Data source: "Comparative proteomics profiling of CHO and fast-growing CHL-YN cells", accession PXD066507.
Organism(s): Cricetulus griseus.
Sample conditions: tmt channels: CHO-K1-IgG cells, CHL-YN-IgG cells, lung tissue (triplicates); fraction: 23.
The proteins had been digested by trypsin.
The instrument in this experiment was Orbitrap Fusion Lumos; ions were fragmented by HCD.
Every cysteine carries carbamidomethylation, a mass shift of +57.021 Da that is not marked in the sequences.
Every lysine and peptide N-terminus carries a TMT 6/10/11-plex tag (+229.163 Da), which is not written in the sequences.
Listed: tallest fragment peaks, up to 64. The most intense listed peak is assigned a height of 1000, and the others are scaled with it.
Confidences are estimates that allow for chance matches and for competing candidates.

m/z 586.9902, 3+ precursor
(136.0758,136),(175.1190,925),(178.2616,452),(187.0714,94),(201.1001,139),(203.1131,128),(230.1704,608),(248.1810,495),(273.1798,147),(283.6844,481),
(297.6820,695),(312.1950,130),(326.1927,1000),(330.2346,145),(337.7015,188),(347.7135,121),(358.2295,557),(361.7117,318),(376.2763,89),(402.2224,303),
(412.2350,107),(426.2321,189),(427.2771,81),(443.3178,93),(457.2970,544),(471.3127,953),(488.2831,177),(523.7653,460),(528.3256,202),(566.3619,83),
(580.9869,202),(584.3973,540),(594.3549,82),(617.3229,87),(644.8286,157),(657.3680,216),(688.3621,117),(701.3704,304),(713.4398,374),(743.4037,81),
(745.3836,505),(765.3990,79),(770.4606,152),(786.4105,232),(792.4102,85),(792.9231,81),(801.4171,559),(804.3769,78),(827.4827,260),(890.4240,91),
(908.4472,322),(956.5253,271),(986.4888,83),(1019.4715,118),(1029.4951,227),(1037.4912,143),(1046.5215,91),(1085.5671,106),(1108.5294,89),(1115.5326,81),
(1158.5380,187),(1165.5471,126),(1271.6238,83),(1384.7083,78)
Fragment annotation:
mz,ion
471.31,b2
175.12,y1
230.17,tag ion
358.23,b1
584.40,b3
523.77,y9++
713.44,b4
701.37,y12++
402.22,y6++
956.53,b7
827.48,b6
786.41,y6-NH3
1029.50,y9-NH3
657.37,y5-NH3
528.33,y4-NH3
580.99,parent-H2O+++
337.70,y5++
1158.54,y10-NH3
644.83,y11++
770.46,b5
273.18,y4++
330.23,a1
1085.57,b8
187.07,EG internal
443.32,a2
1046.52,y9
1271.62,y11-NH3
427.28,y3-NH3
792.92,b12++
1384.71,y12-NH3
Peptide: QLLEGGEEETLRR
Confidence: very strong
Formula: C71[13C]4H128N21[15N]O26
Monoisotopic mass: 1757.9475 Da
Matched intensity: 51%
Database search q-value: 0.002
Precursor neutral mass: 1757.949 Da
Cleavage: one end was not made by the enzyme
Residues the ladder does not order: T10-R12